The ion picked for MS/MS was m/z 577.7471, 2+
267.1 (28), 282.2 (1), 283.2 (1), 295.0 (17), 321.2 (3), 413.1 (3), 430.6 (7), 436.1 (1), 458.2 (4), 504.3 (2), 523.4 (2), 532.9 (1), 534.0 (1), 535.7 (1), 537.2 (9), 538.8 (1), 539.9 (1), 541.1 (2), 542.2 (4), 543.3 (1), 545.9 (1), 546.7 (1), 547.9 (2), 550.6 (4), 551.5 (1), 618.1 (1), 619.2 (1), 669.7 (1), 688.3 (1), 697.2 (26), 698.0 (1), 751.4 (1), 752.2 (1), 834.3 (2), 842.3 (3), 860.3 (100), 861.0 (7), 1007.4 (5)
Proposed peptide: FFYC(+57.02)TDSSK 0.99
PTMs: carbamidomethylation on C4
Chemical formula: C52H71N11O17S
Share of listed intensity explained: 82%
Cleavages seen: 5 of 8
Explained peaks: {"267.1": "a_2", "295.0": "b_2", "321.2": "y_3", "430.6": "y_7++", "458.2": "b_3", "504.3": "y_8++", "537.2": "y_5", "697.2": "y_6", "834.3": "b_6", "842.3": "y_7-H2O", "860.3": "y_7", "1007.4": "y_8"}

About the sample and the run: The study covers Mus musculus and Rattus norvegicus. Sample details: material: brain membrane fraction; treatment: affinity purification with anti-CAC1E; method: Orbitrap Elite, CID top10. The proteins underwent trypsin digestion. Fragmentation | CID. The fragment scans are low resolution (about ±0.5 m/z).